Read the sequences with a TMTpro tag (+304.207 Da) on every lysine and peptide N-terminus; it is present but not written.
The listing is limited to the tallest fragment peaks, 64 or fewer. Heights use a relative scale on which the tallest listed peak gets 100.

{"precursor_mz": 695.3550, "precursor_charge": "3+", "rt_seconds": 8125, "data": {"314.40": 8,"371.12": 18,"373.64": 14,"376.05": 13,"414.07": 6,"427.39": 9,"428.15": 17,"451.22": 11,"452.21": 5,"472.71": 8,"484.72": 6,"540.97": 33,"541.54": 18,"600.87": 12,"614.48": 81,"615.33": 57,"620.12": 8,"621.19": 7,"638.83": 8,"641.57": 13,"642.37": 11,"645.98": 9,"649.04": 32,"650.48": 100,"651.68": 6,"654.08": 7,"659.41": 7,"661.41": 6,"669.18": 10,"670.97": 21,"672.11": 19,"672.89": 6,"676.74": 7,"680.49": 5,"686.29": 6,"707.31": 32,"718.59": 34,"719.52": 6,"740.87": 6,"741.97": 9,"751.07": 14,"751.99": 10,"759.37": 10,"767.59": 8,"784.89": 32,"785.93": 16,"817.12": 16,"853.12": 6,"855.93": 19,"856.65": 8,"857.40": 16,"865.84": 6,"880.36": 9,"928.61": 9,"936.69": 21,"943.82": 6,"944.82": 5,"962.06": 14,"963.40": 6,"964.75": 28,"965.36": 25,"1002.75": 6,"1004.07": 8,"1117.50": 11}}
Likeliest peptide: HDAIILNFANPDM[Oxidation]VGH
Confidence: firm
Monoisotopic mass: 2083.0482 Da
Error: -2.4 ppm
Matched intensity: 42%
Measured neutral mass: 2083.043 Da
Order not shown by the fragments: H1-A3, L6-N7, P11-V14
Fragment matches: 314.40: b(3)^2+, 371.12: b(4)^2+, 414.07: a(1), 427.39: b(5)^2+, 540.97: b(7)^2+, 614.48: b(8)^2+, 650.48: b(9)^2+, 670.97: y(6), 707.31: b(10)^2+, 784.89: y(7), 785.93: y(7) iso1, 855.93: y(8), 936.69: b(14)^2+, 964.75: b(15)^2+

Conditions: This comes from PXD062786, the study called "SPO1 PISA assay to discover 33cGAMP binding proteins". Species sampled: Bacillus phage SPO1. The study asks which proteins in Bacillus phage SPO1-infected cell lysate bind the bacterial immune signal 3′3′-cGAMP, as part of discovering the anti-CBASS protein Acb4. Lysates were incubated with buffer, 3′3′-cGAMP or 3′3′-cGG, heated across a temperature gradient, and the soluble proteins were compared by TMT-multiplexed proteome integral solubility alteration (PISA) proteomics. Conditions of this sample: material: phage-infected cell lysate; extract: soluble protein after heat treatment (PISA); multiplexed conditions: buffer control, 3′3′-cGAMP 200 µM, 3′3′-cGG 200 µM; heat gradient 48–58 °C. Proteins were subjected to digestion with trypsin. Spectra from Orbitrap Eclipse, fragmentation method CID. Fragments were measured at unit resolution, so match them within 0.5 m/z.